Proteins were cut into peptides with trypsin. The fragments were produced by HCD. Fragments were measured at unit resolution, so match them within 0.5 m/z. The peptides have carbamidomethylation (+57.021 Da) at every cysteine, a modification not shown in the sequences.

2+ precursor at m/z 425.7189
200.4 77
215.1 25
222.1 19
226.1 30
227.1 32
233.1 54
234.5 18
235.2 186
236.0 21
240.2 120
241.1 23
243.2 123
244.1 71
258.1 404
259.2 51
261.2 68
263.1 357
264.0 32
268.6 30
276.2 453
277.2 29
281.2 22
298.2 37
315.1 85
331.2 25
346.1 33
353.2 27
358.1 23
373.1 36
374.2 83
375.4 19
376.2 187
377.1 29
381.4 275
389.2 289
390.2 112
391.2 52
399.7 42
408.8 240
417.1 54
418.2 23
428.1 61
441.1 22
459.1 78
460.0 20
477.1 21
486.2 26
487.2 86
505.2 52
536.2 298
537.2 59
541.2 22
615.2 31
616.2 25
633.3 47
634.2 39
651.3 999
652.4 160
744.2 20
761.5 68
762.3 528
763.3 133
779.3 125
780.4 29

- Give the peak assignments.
  276.2 (y(2)); 389.2 (y(3)); 536.2 (y(4)); 651.3 (y(5)); 779.3 (y(6)); 315.1 (b(3)); 258.1 (y(2)-H2O); 633.3 (y(5)-H2O); 298.2 (b(3)-NH3); 537.2 (y(4) 13C); 652.4 (y(5) 13C); 780.4 (y(6) 13C)

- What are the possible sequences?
  AQDFLEK (prob. 0.98)

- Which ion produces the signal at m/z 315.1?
  It is b(3) at m/z 315.1: the first 3 residues (AQD), charge 1+.

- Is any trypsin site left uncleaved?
  Zero missed sites.

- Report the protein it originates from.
  Arginine transport ATP-binding protein ArtM (artM, P54537), residues 232 to 238.

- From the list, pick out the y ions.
  y2, y3, y4, y5 and y6.